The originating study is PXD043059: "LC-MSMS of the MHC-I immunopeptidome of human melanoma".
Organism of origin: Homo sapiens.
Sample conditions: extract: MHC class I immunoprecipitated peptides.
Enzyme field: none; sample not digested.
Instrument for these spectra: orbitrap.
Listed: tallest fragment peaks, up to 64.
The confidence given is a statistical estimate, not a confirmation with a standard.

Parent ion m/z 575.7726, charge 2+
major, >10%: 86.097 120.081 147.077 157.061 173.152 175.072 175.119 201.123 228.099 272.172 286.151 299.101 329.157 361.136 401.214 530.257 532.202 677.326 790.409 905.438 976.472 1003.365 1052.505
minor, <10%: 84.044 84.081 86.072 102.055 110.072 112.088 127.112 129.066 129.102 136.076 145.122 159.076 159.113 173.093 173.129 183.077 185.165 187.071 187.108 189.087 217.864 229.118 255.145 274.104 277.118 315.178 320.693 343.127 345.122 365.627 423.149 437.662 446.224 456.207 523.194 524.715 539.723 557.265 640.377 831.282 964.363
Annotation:
* 175.119 = y1
* 272.172 = y2
* 401.214 = y3
* 530.257 = y4
* 677.326 = y5
* 790.409 = y6
* 905.438 = y7
* 976.472 = y8
* 175.072 = b2
* 361.136 = b4
* 255.145 = y2-NH3
* 157.061 = b2-H2O
* 228.099 = b3-H2O
* 343.127 = b4-H2O
* 456.207 = b5-H2O
* 147.077 = a2
* 159.076 = int SA
* 187.071 = int AD
* 201.123 = int DL-CO
* 229.118 = int DL
* 274.104 = int SAD
* 277.118 = int FE
* 84.044 = Imm-E-H2O
* 86.097 = Imm-L/I
* 102.055 = Imm-E
* 112.088 = Imm-R-NH3
* 120.081 = Imm-F
Call: SSADLFEEPR
Est. probability: 99%
Mods: none
Calculated mass: 1149.5302 Da
Mass error: +0.4 ppm
Observed mass: 1149.531 Da
Stretches of unproven order: none